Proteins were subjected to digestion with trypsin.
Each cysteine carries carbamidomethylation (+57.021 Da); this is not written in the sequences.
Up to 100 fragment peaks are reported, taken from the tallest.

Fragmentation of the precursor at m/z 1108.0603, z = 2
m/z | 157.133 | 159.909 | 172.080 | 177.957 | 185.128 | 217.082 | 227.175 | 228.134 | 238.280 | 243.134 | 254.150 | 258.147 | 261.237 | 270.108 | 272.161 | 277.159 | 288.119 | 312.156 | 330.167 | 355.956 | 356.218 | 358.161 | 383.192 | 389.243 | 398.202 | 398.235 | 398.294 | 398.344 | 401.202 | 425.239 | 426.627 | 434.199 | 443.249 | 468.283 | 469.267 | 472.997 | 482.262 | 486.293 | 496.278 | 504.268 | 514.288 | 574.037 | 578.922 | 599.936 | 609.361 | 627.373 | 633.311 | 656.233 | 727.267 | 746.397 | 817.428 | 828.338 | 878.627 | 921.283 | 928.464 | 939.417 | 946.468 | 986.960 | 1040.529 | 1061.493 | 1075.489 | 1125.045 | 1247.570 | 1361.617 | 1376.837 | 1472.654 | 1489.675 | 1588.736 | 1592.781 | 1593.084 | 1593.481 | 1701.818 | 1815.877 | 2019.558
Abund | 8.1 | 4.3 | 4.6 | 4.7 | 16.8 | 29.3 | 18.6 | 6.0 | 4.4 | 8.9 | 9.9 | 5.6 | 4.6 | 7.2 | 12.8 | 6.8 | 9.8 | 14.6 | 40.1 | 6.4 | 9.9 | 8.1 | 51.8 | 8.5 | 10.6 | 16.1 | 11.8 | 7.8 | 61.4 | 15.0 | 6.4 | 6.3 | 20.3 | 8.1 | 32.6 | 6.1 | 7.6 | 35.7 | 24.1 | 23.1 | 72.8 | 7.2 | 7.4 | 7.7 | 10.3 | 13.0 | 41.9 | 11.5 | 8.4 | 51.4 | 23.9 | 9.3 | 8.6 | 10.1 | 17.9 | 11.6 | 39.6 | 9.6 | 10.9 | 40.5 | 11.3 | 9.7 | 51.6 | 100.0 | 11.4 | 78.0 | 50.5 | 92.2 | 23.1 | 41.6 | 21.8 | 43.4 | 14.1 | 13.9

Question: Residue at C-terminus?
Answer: K (lysine).

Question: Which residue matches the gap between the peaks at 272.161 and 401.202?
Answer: Gap 129.041: glutamate (E), residue mass 129.043.

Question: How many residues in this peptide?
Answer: Its length is 19 residues.

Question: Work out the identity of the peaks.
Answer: [(389.24, "y3"), (504.27, "y4"), (633.31, "y5"), (746.40, "y6"), (817.43, "y7"), (946.47, "y8"), (1061.49, "y9"), (1247.57, "y10"), (1361.62, "y11"), (1489.68, "y12"), (1588.74, "y13"), (1701.82, "y14"), (185.13, "b2"), (272.16, "b3"), (401.20, "b4"), (514.29, "b5"), (627.37, "b6"), (258.15, "y2-H2O"), (928.46, "y8-H2O"), (1472.65, "y12-NH3"), (254.15, "b3-H2O"), (383.19, "b4-H2O"), (496.28, "b5-H2O"), (609.36, "b6-H2O"), (157.13, "a2"), (486.29, "a5"), (217.08, "internal-SE"), (227.18, "internal-IL"), (228.13, "internal-VQ"), (243.13, "internal-EI"), (270.11, "internal-ASE-H2O"), (288.12, "internal-ASE"), (312.16, "internal-SEI-H2O"), (330.17, "internal-SEI"), (356.22, "internal-EIL"), (358.16, "internal-LED"), (443.25, "internal-SEIL")]

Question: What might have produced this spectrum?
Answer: LASEILVQNWDEALEDLEK
Estimated probability: 99%
Runners-up: none found

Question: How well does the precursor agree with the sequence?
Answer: A theoretical m/z of 1108.0601 puts the error at +0.2 ppm.

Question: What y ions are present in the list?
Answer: y3, y4, y5, y6, y7, y8, y9, y10, y11, y12, y13 and y14.

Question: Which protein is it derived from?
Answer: Eukaryotic translation initiation factor 3 subunit E (A0A3Q0KTK9), residues 172 to 190.

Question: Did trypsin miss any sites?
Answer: It has none.